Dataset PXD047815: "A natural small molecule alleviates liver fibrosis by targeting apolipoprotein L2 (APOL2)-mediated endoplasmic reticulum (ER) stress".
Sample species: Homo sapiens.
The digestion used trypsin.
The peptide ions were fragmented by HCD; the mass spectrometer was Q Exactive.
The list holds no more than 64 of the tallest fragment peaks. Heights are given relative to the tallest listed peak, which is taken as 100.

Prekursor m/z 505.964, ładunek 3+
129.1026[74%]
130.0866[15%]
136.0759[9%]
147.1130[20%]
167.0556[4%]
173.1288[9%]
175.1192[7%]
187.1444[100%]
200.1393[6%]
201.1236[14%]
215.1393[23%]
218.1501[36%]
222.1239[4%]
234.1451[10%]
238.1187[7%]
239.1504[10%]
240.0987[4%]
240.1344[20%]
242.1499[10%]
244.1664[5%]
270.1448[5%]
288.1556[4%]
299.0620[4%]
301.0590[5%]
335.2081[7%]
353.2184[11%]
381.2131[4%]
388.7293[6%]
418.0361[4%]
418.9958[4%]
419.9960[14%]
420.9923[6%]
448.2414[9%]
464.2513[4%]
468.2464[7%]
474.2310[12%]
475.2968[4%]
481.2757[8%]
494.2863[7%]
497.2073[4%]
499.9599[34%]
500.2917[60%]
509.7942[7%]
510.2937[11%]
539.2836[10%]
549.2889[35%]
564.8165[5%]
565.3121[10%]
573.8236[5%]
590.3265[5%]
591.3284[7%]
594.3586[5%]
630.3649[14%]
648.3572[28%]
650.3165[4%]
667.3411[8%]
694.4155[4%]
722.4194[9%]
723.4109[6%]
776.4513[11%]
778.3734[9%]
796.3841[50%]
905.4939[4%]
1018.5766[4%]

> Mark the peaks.
y1 +K (147.11); y2 +A (218.15); y4 +TE (448.24); y5 +T (549.29); y6 +V (648.36); y7 +K (776.45); y7^2 (388.73); y8 +E (905.49); y9 +L (1018.58); y9^2 (509.79); y10^2 +Q (573.82); y11^2 +L (630.36); y12^2 +K (694.42); y1-H2O (129.10); y1-NH3 (130.09); y2-H2O (200.14); y2-NH3 (201.12); y10-H2O^2 (564.82); y10-NH3^2 (565.31); b2-H2O (239.15); b2-NH3 (240.13); b3-NH3 (353.22); b4-NH3 (481.28); b5-NH3 (594.36); b6-H2O (722.42); b6-NH3 (723.41); b8-H2O^2 (475.30); precursor-H2O^3 (499.96); precursor-NH3^3 (500.29); LQ internal (242.15)

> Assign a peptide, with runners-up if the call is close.
QKLQLEKVTTEAK - near certain, 99%

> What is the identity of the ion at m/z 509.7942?
For m/z 509.7942, the assignment is y9^2: the last 9 residues (LEKVTTEAK), charge 2+.

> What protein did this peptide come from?
Myosin-14 (MYH14, Q7Z406), residues 984 to 996 (shared; other genes: 1).

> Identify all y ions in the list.
y1, y2, y4, y5, y6, y7, y8, y9, y10, y11 and y12.

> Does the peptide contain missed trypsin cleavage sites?
Total missed: 2 (after K2 and K7).